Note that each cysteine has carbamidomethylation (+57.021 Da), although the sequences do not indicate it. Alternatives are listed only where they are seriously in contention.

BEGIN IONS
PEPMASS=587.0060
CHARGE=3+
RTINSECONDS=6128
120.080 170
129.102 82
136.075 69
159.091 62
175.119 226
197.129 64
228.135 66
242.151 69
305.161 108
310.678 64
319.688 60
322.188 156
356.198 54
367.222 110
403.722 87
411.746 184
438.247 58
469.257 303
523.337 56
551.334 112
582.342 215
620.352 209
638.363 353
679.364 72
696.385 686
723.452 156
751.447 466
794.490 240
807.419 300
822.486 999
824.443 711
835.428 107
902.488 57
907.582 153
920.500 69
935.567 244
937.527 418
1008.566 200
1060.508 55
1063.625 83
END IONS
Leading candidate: RPPSISLALQNLFFR, firm, 99%
Modifications: none
Molecular formula: C82H131N23O20
Monoisotopic mass: 1757.9941 Da
Share of listed intensity explained: 90%
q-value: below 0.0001
Source protein: Ubiquitin carboxyl-terminal hydrolase family 2 protein (TGME49_289330, S8F383)
Position in protein: 694-708
Organism: Toxoplasma gondii
Matched peaks: 175.119 is y1, 322.188 is y2, 469.257 is y3, 582.342 is y4, 696.385 is y5, 824.443 is y6, 937.527 is y7, 1008.566 is y8, 438.247 is b4, 551.334 is b5, 638.363 is b6, 319.688 is b6^2+, 751.447 is b7, 822.486 is b8, 411.746 is b8^2+, 935.567 is b9, 1063.625 is b10, 305.161 is y2-17, 679.364 is y5-17, 807.419 is y6-17, 920.500 is y7-17, 620.352 is b6-18, 310.678 is b6-18^2+, 367.222 is b7-18^2+, 523.337 is a5, 723.452 is a7, 794.490 is a8, 228.135 is internal-NL, 242.151 is internal-LQ, 120.080 is Imm-F

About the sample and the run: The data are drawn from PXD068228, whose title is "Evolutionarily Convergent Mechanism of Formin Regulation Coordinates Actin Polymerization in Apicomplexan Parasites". This sample is of Toxoplasma gondii ME49 origin. Conditions of this sample: strain: ME49; extract: in-gel tryptic digest. enzyme=trypsin. Recorded on Orbitrap Eclipse.